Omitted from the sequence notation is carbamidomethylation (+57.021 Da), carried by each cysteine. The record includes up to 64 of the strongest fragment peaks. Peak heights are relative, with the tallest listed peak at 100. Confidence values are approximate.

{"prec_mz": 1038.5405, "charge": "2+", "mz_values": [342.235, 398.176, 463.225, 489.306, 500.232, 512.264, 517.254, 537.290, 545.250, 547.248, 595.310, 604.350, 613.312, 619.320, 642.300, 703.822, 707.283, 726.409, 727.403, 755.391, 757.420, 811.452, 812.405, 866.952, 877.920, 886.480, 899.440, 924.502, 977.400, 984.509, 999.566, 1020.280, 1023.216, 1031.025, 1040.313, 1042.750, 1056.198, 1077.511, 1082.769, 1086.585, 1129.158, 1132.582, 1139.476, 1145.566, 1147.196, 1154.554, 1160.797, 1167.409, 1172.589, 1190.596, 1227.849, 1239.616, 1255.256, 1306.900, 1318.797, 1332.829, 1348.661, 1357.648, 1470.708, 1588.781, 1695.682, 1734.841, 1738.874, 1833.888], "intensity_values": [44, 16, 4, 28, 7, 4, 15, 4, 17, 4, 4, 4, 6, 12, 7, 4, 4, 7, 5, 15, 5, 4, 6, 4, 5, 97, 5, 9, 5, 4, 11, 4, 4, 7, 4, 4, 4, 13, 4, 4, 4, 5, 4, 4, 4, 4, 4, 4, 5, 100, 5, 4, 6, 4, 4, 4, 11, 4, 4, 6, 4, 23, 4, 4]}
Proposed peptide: HEPVGVCGQIIPWNFPLL
Estimated confidence: 0.90
Modifications: only the fixed ones
Calculated mass: 2075.0663 Da
Mass error: +0.1 ppm
Explained intensity: 59%
Backbone bonds with an ion: 6 of 17
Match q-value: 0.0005
Protein: Aldehyde dehydrogenase, mitochondrial (Aldh2, P47738)
Location: 175-192
Ion assignments:
m/z 342.24: y3
m/z 463.23: b4
m/z 489.31: y4
m/z 545.25: internal PWNF
m/z 619.32: b6
m/z 642.30: internal PWNFP
m/z 755.39: internal PWNFPL
m/z 886.48: y7
m/z 999.57: y8
m/z 1077.51: b10
m/z 1172.59: b11-H2O
m/z 1190.60: b11
m/z 1734.84: b15

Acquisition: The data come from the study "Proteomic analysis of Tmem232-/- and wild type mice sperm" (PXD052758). Species of origin: Mus musculus. Conditions of this sample: material: sperm from caudal epididymis; time: 8 weeks old; multiplexed genotypes: Tmem232 knockout and wild type. Peptides were produced with trypsin as the protease. These spectra were measured on timsTOF Pro. The peak lists were processed by MaxQuant, which moves fragments of known charge to their 1+ m/z.